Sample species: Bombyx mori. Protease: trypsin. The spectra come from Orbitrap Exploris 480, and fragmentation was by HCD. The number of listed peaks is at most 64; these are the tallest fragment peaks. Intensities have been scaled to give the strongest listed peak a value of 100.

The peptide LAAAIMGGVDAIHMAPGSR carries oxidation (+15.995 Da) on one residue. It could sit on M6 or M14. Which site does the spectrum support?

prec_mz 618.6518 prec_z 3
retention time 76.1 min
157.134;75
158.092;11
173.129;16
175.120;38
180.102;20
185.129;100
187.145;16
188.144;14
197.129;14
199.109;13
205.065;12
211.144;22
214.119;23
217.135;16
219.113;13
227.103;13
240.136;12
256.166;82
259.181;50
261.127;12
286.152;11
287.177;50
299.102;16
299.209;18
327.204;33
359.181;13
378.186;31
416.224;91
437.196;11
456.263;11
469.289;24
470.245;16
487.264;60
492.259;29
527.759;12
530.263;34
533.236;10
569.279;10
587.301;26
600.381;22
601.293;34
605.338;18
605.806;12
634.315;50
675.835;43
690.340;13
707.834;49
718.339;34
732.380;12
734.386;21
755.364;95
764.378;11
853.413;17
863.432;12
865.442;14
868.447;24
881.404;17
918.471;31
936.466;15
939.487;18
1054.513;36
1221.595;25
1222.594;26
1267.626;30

Take y7^2 at 378.186, y13^2 at 634.315 and y10 at 1054.513: this evidence fits M6 and not M14. The position is M6, as in LAAAIM(ox)GGVDAIHMAPGSR.

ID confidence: secure
Marked peaks: 175.12 [y1 +R], 416.22 [y4 +PGS], 487.26 [y5 +A], 755.36 [y7 +HM], 378.19 [y7^2], 868.45 [y8 +I], 939.49 [y9 +A], 470.25 [y9^2], 1054.51 [y10 +D], 527.76 [y10^2], 605.81 [y12^2 +GV], 1267.63 [y13 +G], 634.32 [y13^2], 707.83 [y14^2 +M(ox)], 764.38 [y15^2 +I], 185.13 [b2 +LA], 256.17 [b3 +A], 327.20 [b4 +A], 158.09 [y1-17], 675.84 [y14-64^2], 732.38 [y15-64^2], 157.13 [a2], 299.21 [a4], 205.07 [internal M(ox)G], 214.12 [internal AAA], 261.13 [internal IM(ox)], 437.20 [internal HMAP]